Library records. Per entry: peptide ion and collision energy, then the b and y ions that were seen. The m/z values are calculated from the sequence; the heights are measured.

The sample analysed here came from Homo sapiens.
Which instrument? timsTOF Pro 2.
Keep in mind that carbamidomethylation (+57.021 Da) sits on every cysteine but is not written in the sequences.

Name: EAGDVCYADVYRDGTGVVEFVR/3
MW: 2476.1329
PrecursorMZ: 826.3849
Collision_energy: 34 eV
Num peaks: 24
373.135 32 b4
403.232 21 y7++
421.256 29 y3
472.204 17 b5
550.298 13 y4
617.831 31 y11++
632.234 23 b6
649.367 33 y5
699.362 53 y12++
748.435 15 y6
748.896 31 y13++
795.298 33 b7
805.457 11 y7
806.410 26 y14++
841.928 41 y15++
906.504 14 y8
923.460 31 y16++
981.362 30 b9
1003.475 38 y17++
1053.010 6 y18++
1078.553 28 y10
1080.430 21 b10
1110.523 24 y19++
1139.034 100 y20++

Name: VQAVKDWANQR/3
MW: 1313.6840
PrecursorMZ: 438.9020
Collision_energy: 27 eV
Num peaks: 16
228.134 26 b2
299.171 15 b3
303.178 12 y2
398.240 16 b4
414.224 26 b7++
417.220 48 y3
459.233 66 y7++
488.258 62 y4
508.767 12 y8++
544.286 7 y9++
608.315 24 y10++
674.337 73 y5
789.364 100 y6
917.459 56 y7
1016.527 20 y8
1087.564 34 y9

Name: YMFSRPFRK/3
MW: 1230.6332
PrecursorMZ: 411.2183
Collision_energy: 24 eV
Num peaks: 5
395.738 39 y6++
450.282 15 y3
469.272 58 y7++
534.792 100 y8++
547.335 19 y4

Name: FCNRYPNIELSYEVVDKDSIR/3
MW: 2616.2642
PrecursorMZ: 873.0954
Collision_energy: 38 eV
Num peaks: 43
288.203 38 y2
309.682 26 y5++
375.235 25 y3
416.730 69 y7++
466.264 24 y8++
476.708 70 b7++
490.262 29 y4
530.785 29 y9++
533.250 22 b8++
578.250 26 b4
597.772 31 b9++
612.317 100 y10++
618.357 27 y5
654.314 79 b10++
655.833 55 y11++
697.830 51 b11++
712.375 45 y12++
733.384 70 y6
741.314 26 b5
776.896 76 y13++
779.361 85 b12++
832.452 91 y7
833.438 11 y14++
843.883 66 b13++
890.460 31 y15++
893.417 45 b14++
931.521 13 y8
938.986 61 y16++
952.409 67 b7
1020.518 12 y17++
1060.563 11 y9
1064.512 24 b17++
1065.493 12 b8
1122.026 54 b18++
1155.590 32 y19++
1194.536 40 b9
1222.083 62 b20++
1223.627 31 y10
1307.620 25 b10
1310.659 24 y11
1394.652 12 b11
1423.743 45 y12
1686.758 12 b13

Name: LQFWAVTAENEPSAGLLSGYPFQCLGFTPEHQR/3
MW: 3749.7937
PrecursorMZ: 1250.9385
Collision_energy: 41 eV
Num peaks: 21
389.218 32 b3
575.298 55 b4
622.796 80 y10++
646.335 86 b5
745.403 44 b6
767.379 33 y6
808.886 67 y13++
846.451 39 b7
917.488 15 b8
918.928 100 y15++
1046.531 48 b9
1231.600 33 y22++
1289.616 39 b11
1296.121 18 y23++
1353.142 15 y24++
1417.664 35 y25++
1453.182 33 y26++
1503.706 62 y27++
1553.240 58 y28++
1588.759 36 y29++
1616.764 47 y13

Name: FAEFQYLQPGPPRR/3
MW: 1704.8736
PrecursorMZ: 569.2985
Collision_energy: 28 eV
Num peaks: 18
219.113 54 b2
340.204 100 y6++
348.155 26 b3
404.233 23 y7++
460.775 34 y8++
495.224 6 b4
525.326 29 y4
542.307 30 y9++
582.347 25 y5
606.336 57 y10++
623.282 7 b5
679.400 34 y6
679.870 41 y11++
744.391 32 y12++
779.910 35 y13++
807.458 6 y7
920.542 14 y8
1083.606 16 y9